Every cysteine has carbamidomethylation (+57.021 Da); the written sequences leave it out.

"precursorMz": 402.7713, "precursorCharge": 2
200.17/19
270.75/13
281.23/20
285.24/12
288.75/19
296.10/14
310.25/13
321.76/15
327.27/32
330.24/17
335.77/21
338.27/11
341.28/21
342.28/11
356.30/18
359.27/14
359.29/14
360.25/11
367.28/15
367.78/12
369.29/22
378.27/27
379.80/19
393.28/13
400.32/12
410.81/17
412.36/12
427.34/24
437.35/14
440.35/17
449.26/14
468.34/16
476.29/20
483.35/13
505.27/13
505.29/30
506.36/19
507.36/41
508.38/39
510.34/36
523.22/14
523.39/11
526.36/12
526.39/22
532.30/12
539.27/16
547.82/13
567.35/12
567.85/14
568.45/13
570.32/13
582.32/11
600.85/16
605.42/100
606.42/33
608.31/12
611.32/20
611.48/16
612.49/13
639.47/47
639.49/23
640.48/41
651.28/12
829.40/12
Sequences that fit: {"AKVKLVF": "80%", "AKVKVLF": "10%"}
Neutral mass: 803.528 Da
Fragment assignments, taking the likeliest candidate:
605.42 → y(5)
639.47 → b(6)
606.42 → y(5) M+1
378.27 → y(3)
427.34 → b(4)
281.23 → b(3)-H2O
200.17 → b(2)
506.36 → y(4)
367.28 → y(6)++
523.39 → b(5)-NH3

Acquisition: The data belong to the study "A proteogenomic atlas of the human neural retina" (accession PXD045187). Sample from Homo sapiens. Recorded for this sample: material: neural retina; clinical group: healthy (no visual impairment). The proteins were cleaved with chymotrypsin. The instrument used was timsTOF Pro 2. The fragment scans are low resolution (about ±0.5 m/z).